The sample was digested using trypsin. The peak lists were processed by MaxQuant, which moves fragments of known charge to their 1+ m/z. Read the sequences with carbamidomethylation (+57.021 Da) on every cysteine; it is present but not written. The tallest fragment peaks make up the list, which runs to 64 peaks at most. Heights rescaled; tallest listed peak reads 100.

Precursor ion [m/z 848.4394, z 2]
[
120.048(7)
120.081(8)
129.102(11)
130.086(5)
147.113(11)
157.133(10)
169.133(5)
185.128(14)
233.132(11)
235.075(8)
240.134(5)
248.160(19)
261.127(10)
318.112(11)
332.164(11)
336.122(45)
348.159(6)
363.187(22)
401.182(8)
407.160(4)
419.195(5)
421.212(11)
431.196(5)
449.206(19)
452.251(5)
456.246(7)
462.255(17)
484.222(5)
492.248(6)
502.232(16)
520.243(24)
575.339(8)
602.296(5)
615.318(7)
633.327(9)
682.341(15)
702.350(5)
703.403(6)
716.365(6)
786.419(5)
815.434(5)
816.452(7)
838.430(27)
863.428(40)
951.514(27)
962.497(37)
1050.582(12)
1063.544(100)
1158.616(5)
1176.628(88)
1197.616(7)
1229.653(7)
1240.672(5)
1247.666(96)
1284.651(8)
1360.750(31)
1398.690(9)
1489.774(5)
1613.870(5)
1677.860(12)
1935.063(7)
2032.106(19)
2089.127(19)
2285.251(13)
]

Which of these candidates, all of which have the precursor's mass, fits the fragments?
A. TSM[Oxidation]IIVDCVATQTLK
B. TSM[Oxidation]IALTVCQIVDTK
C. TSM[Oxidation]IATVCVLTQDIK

Option: B; peptide: TSM[Oxidation]IALTVCQIVDTK. Counting the matched b and y ions gives 5 for A, 16 for B and 7 for C.

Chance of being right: 99%
Ions assigned:
y1-H2O: 129.102
y1-NH3: 130.086
y1: 147.113
internal-IA-CO: 157.133
internal-IA: 185.128
internal-M[Oxidation]I-CO: 233.132
internal-SM[Oxidation]: 235.075
y2: 248.160
internal-M[Oxidation]I: 261.127
b3-H2O: 318.112
internal-M[Oxidation]IA: 332.164
b3: 336.122
internal-SM[Oxidation]I: 348.159
y3: 363.187
internal-SM[Oxidation]IA: 419.195
a4: 421.212
b4-H2O: 431.196
b4: 449.206
b5-CH4SO: 456.246
y4: 462.255
a5: 492.248
b5-H2O: 502.232
b5: 520.243
y5: 575.339
b6-H2O: 615.318
b6: 633.327
y6: 703.403
b7-H2O: 716.365
b8-H2O: 815.434
y7: 863.428
y8: 962.497
y9: 1063.544
y10-H2O: 1158.616
y10: 1176.628
y11-H2O: 1229.653
y11: 1247.666
y12: 1360.750
y13-H2O: 1489.774